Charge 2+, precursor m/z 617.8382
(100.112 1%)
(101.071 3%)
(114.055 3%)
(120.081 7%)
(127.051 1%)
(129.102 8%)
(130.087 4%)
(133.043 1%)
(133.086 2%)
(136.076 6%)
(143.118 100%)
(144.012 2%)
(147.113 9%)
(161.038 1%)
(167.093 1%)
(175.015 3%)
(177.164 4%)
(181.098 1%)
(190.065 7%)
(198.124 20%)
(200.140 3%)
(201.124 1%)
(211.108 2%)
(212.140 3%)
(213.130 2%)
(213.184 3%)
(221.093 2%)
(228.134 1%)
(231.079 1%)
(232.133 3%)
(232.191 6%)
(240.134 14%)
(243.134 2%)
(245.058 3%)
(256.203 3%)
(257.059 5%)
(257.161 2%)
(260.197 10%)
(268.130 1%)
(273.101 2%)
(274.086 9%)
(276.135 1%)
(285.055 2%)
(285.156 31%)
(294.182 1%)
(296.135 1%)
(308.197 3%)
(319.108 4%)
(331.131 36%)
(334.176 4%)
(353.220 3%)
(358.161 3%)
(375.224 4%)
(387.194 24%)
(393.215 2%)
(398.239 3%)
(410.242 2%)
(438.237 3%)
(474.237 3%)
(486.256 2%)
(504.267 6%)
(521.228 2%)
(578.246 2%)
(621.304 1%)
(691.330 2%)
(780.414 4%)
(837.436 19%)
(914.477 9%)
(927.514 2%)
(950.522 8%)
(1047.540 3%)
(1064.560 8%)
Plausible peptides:
1. (+57.02)-LNIGYIEDLK (0.85)
Theoretical neutral mass: 1233.6605 Da | Precursor mass error: +1.1 ppm | Bond coverage: 8 of 9 | Source protein: Plasminogen activator inhibitor 2 (SERPINB2, P05120) | Residues: 241-250 | Protein's organism: Homo sapiens | Residues whose order the peaks leave open: Y5-I6
Peak assignments:
- y(1)-H2O, 129.102
- y(1)-NH3, 130.087
- imm(Y), 136.076
- a(1), 143.118
- y(1), 147.113
- int(NI-CO), 200.140
- int(GY), 221.093
- int(NI), 228.134
- int(IE), 243.134
- a(2), 257.161
- y(2), 260.197
- b(2)-NH3, 268.130
- b(2), 285.156
- int(IGY), 334.176
- int(IED), 358.161
- y(3), 375.224
- b(3), 398.239
- b(4)-NH3, 438.237
- y(4)-H2O, 486.256
- y(4), 504.267
- int(YIED), 521.228
- y(6), 780.414
- y(7), 837.436
- y(8), 950.522
- y(9)-NH3, 1047.540
- y(9), 1064.560

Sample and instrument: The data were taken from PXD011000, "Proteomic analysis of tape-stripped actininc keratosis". The sample originates from Homo sapiens. Tape-stripped stratum corneum; RapiGest extraction with sonication and heating, TCEP reduction, iodoacetamide alkylation, trypsin digestion, Oasis HLB desalting; label-free LC-MS/MS on Q Exactive. Sample details: material: skin stratum corneum (tape strip); clinical group: actinic keratosis lesion. Protease: trypsin. Acquisition: HCD on Q Exactive.